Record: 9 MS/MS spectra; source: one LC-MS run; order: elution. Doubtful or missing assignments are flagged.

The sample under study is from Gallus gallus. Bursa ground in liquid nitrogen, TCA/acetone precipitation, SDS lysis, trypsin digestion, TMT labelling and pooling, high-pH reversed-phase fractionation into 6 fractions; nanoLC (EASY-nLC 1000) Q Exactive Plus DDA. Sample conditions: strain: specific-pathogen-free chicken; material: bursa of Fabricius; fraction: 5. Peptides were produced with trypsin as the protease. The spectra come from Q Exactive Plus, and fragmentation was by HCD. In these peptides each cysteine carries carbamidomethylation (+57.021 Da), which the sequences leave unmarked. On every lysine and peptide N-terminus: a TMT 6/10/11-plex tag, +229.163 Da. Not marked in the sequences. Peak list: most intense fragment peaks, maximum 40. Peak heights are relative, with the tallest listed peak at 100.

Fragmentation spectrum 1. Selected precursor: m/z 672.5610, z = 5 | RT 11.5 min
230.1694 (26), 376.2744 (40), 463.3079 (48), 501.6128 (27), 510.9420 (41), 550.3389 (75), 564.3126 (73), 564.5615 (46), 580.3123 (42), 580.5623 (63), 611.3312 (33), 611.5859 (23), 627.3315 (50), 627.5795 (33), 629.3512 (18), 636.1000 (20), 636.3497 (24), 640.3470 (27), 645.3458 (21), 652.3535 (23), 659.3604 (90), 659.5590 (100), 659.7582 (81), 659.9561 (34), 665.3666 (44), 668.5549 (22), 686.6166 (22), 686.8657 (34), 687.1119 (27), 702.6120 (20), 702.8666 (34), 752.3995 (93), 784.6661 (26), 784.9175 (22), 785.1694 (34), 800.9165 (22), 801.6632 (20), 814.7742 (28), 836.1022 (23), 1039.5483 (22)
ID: KSEETRPEDM(+15.99)KPADTSVSDSSK selected as M+2
Probability: 0.80
Annotated peaks:
230.17 → tag ion
376.27 → y1
463.31 → y2
510.94 → b9(3+)
550.34 → y3
659.36 → prec-CH4SO(5+)
659.56 → prec-CH4SO(5+) 13C
659.76 → prec-CH4SO(5+) 13C2
659.96 → prec-CH4SO(5+) 13C3
665.37 → y4
668.55 → prec-H2O(5+)
752.40 → y5
836.10 → b16(3+)
1039.55 → y8

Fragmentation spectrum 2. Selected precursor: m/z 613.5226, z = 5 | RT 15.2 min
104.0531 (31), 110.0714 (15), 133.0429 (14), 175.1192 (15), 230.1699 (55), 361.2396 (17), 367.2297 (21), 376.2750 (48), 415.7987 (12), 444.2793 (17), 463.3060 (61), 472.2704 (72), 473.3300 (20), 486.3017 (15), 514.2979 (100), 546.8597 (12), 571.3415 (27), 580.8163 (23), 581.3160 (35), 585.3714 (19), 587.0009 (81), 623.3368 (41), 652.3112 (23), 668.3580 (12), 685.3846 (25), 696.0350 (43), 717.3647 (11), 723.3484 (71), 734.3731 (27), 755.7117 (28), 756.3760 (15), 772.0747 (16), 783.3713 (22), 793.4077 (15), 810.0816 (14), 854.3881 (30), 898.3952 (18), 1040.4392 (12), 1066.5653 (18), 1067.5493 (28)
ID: GGQVNLDM(+15.99)EDHRDEEYVKPK selected as M+1
Probability: 0.95
Backbone bonds with an ion: 11 of 19
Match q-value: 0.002
Species: Gallus gallus
Annotated peaks:
104.05 → imm(M)
110.07 → imm(H)
230.17 → tag ion
376.28 → y1
415.80 → y3(2+)
444.28 → a3
472.27 → b3
473.33 → y2
546.86 → y5(2+)
571.34 → b4
587.00 → y10(3+)
668.36 → y12(3+)
685.38 → b5
717.36 → y13(3+)
755.71 → y14(3+)
793.41 → y15(3+)

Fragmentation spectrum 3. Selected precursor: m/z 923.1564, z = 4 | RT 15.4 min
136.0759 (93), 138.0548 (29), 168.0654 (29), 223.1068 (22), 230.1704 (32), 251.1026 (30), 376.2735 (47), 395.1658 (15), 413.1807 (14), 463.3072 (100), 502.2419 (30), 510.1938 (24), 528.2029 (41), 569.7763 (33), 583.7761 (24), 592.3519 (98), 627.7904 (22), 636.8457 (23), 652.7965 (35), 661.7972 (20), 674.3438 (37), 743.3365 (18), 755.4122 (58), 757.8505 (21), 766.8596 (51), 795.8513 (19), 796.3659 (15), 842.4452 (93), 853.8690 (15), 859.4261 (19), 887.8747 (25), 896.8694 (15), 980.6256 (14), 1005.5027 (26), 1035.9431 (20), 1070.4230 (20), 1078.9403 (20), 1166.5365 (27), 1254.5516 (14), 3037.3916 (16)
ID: GYSHGQSGYSSYSN(+0.98)SYNSPGGGGSDYSYESK selected as M+1
Probability: 0.75
Other candidates: GYSHGQSGYSSYSNSYN(+0.98)SPGGGGSDYSYESK selected as M+1 (0.15)
Species: Gallus gallus
Annotated peaks, assuming the first:
136.08 → imm(Y)
223.11 → internal YS-CO
230.17 → tag ion
251.10 → internal YS
376.27 → y1
463.31 → y2
502.24 → b8(2+)
583.78 → b9(2+)
592.35 → y3
652.80 → y10-NH3(2+)
661.80 → b11-H2O(2+)
674.34 → b4
743.34 → b12-H2O(2+)
755.41 → y4
757.85 → y13-H2O(2+)
766.86 → y13(2+)
795.85 → b13(2+)
842.45 → y5
859.43 → b6
887.87 → b15-H2O(2+)
896.87 → b15(2+)
1005.50 → y6
1070.42 → b18-NH3(2+)
1078.94 → b18(2+)
1166.54 → b9

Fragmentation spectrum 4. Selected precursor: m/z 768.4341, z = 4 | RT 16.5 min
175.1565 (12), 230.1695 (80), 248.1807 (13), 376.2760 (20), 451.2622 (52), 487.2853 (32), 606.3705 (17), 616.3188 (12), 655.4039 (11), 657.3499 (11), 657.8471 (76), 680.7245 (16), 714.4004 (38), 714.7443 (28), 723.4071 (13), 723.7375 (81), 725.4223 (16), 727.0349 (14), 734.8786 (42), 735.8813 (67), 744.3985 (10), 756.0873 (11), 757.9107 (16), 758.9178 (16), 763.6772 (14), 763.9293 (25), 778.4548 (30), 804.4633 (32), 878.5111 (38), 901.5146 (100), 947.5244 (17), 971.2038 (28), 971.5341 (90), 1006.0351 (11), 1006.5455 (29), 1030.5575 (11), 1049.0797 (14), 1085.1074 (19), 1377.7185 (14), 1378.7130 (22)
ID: QEEKPEDISPAKEPPTTEK selected as M+1
Probability: 0.99
Backbone bonds with an ion: 10 of 18
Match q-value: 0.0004
Annotated peaks:
230.17 → tag ion
376.28 → y1
451.26 → y6(2+)
487.29 → b4(2+)
606.37 → y3
616.32 → b3
657.85 → b7(2+)
680.72 → b12(3+)
714.40 → b8(2+)
723.74 → b13(3+)
756.09 → b14(3+)
757.91 → b9(2+)
763.68 → prec-H2O(4+)
763.93 → prec-NH3(4+)
778.45 → y10(2+)
804.46 → y5
878.51 → y12(2+)
901.51 → y6
1030.56 → y7
1049.08 → y15(2+)
1085.11 → b13(2+)

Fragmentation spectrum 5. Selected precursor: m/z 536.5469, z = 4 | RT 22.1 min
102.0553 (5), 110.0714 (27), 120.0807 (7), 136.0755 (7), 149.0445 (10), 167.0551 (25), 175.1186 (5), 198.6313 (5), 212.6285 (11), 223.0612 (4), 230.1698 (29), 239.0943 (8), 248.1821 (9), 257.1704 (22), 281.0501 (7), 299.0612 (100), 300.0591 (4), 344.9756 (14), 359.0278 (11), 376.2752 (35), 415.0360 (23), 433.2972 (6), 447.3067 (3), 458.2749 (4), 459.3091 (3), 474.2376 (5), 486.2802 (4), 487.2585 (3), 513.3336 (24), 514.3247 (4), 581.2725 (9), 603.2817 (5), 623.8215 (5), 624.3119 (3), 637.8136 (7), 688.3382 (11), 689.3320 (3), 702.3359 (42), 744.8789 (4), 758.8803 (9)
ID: EDEIRECIEIIHK selected as M+1
Probability: 0.99
Backbone bonds with an ion: 8 of 12
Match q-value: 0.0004
Species: Gallus gallus
Annotated peaks:
102.06 → imm(E)
110.07 → imm(H)
230.17 → tag ion
257.17 → y2(2+)
376.28 → y1
474.24 → b2
513.33 → y2
581.27 → b7(2+)
603.28 → b3
637.81 → b8(2+)
702.34 → b9(2+)
758.88 → b10(2+)

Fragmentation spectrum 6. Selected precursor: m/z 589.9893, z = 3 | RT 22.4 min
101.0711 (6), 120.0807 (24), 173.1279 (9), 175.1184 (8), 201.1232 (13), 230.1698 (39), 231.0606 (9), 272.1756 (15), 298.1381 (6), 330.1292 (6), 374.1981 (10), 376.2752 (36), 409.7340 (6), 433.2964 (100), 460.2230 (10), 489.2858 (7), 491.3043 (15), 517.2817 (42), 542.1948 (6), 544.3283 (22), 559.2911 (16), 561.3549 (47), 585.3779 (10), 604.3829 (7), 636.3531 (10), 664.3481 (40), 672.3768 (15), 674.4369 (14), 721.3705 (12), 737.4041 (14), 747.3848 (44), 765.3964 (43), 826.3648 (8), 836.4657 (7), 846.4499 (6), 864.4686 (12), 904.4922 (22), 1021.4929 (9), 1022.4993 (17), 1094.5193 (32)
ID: GTEFTVN(+0.98)DLQGK
Probability: 0.90
Mass error: +0.3 ppm
Backbone bonds with an ion: 8 of 11
Annotated peaks:
101.07 → imm(Q)
120.08 → imm(F)
173.13 → internal TV-CO
201.12 → internal TV
230.17 → tag ion
231.06 → internal N(+0.98)D
330.13 → internal VN(+0.98)D
376.28 → y1
433.30 → y2
489.29 → a3
517.28 → b3
544.33 → y3-NH3
561.35 → y3
636.35 → a4
664.35 → b4
674.44 → y4
737.40 → a5
747.38 → b5-H2O
765.40 → b5
836.47 → a6
846.45 → b6-H2O
864.47 → b6
904.49 → y6
1094.52 → b8

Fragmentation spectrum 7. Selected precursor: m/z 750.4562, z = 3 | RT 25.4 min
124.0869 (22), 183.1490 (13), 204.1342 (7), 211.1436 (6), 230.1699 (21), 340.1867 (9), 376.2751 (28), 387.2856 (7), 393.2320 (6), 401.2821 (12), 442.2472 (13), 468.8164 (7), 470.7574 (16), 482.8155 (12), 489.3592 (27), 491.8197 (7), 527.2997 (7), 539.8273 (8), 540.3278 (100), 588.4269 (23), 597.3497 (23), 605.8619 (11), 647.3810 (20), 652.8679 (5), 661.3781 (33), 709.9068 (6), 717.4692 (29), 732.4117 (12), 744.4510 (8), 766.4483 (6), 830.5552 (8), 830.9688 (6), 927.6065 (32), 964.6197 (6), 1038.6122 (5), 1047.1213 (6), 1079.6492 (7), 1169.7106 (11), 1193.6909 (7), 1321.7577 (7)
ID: KTLYN(+0.98)NQPIEVLK selected as M+1
Probability: 0.90
Backbone bonds with an ion: 10 of 12
Species: Gallus gallus
Annotated peaks:
183.15 → internal PI-CO
211.14 → internal PI
230.17 → tag ion
340.19 → internal PIE
376.28 → y1
401.28 → b3(2+)
482.82 → b4(2+)
489.36 → y2
540.33 → b5(2+)
588.43 → y3
597.35 → b6(2+)
652.87 → b7-NH3(2+)
661.38 → b7(2+)
709.91 → b8(2+)
717.47 → y4
744.45 → prec-NH3(3+)
766.45 → b9(2+)
830.56 → y5
830.97 → b10(2+)
927.61 → y6
964.62 → b4
1079.65 → b5
1169.71 → y8
1193.69 → b6
1321.76 → b7

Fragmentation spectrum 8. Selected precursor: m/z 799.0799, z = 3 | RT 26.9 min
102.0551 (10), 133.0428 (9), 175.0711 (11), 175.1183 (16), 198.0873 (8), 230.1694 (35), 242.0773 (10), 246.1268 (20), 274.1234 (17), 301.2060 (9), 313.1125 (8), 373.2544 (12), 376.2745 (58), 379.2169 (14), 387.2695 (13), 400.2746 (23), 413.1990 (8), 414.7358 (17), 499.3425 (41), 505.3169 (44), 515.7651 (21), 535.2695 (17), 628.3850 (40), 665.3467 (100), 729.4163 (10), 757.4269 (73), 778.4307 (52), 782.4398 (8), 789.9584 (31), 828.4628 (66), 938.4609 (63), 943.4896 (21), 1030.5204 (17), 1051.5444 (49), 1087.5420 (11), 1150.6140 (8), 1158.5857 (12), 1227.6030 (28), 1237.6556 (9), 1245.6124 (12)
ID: AVVEEAN(+0.98)SGASVLCLCEK
Probability: 0.99
Mass error: +0.1 ppm
Backbone bonds with an ion: 17 of 17
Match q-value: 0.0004
Species: Gallus gallus
Annotated peaks:
102.06 → imm(E)
133.04 → imm(C(cam))
230.17 → tag ion
246.13 → internal LC-CO
274.12 → internal LC
301.21 → b1
376.27 → y1
400.27 → b2
499.34 → b3
505.32 → y2
628.39 → b4
665.35 → y3
757.43 → b5
778.43 → y4
828.46 → b6
938.46 → y5
943.49 → b7
1030.52 → b8
1051.54 → y6
1087.54 → b9
1150.61 → y7
1158.59 → b10
1227.60 → b11-H2O
1237.66 → y8
1245.61 → b11

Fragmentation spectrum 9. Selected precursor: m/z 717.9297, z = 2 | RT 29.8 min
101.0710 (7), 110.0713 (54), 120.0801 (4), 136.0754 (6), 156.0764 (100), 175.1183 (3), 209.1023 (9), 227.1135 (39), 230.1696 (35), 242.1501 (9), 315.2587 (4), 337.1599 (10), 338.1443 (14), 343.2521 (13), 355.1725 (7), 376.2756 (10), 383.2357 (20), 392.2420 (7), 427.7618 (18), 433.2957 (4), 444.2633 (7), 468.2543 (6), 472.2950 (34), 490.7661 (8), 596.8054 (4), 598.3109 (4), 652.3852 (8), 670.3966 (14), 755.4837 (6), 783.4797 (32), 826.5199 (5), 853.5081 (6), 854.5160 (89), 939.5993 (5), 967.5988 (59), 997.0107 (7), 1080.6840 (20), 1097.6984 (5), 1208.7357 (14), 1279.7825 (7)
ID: LEPTLAIIQAH
Probability: 0.99
Mass error: +0.2 ppm
Backbone bonds with an ion: 9 of 10
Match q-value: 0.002
Species: Gallus gallus
Annotated peaks:
101.07 → imm(Q)
110.07 → imm(H)
156.08 → y1
209.10 → y2-H2O
227.11 → y2
230.17 → tag ion
242.15 → internal IQ
315.26 → a1
337.16 → y3-H2O
338.14 → y3-NH3
343.25 → b1
355.17 → y3
383.24 → y7(2+)
468.25 → y4
472.30 → b2
670.40 → b4
755.48 → a5
783.48 → b5
826.52 → a6
854.52 → b6
939.60 → a7
967.60 → b7
1080.68 → b8
1208.74 → b9
1279.78 → b10